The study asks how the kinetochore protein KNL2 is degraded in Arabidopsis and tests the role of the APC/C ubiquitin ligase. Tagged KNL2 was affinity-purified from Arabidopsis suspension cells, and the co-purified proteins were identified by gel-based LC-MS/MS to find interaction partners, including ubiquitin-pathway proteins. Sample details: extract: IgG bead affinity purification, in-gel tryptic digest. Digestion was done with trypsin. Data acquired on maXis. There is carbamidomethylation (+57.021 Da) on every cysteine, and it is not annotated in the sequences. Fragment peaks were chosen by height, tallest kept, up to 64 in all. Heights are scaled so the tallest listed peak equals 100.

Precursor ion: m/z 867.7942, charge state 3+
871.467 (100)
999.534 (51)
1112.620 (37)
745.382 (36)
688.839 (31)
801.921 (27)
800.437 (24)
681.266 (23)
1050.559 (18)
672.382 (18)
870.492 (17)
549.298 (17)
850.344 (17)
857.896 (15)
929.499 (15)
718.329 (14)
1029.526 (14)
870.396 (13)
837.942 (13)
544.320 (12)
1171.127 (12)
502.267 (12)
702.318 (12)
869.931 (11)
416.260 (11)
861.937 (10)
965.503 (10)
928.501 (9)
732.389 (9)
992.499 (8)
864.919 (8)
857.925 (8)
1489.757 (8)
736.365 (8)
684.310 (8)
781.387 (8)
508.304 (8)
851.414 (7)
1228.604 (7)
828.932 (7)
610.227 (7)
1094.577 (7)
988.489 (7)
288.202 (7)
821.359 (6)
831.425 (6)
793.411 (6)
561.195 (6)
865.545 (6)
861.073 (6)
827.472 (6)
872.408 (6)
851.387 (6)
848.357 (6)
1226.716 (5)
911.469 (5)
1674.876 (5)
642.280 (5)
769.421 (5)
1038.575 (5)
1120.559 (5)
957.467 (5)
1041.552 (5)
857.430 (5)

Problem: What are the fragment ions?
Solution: y(2) +LR = 288.202, y(3) +Q = 416.260, y(4) +Q = 544.320, y(5) +Q = 672.382, y(6) +Q = 800.437, y(7) +Q = 928.501, y(8) +A = 999.534, y(9) +L = 1112.620, y(17)²⁺ = 1050.559, y(19)²⁺ +QL = 1171.127, b(4) = 502.267, b(8) = 992.499, b(9) +Q = 1120.559, b(11)²⁺ +QQ = 688.839, b(12) +L = 1489.757, b(12)²⁺ = 745.382, b(13)²⁺ +L = 801.921, b(16)²⁺ +AQQ = 965.503, b(17)²⁺ +Q = 1029.526, y(7)-NH3 = 911.469, y(15)-NH3²⁺ = 929.499, b(12)-H2O²⁺ = 736.365, b(13)-NH3²⁺ = 793.411, b(14)-NH3²⁺ = 828.932

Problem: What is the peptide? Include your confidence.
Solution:
1. LM(+15.99)QLPQHQQQQLLAQQQQQLR [confident]

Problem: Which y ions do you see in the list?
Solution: y2, y3, y4, y5, y6, y7, y8, y9, y17 and y19.

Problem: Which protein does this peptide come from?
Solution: Mediator of RNA polymerase II transcription subunit 8 (MED8, Q4V3C1), residues 312 to 332 (shared; other genes: 2).

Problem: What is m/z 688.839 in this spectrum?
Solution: The peak at m/z 688.839 belongs to b(11)²⁺, i.e. the first 11 residues (LMQLPQHQQQQ), charge 2+.

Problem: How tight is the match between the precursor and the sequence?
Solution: Theory gives m/z 867.7941; the error is then +0.1 ppm.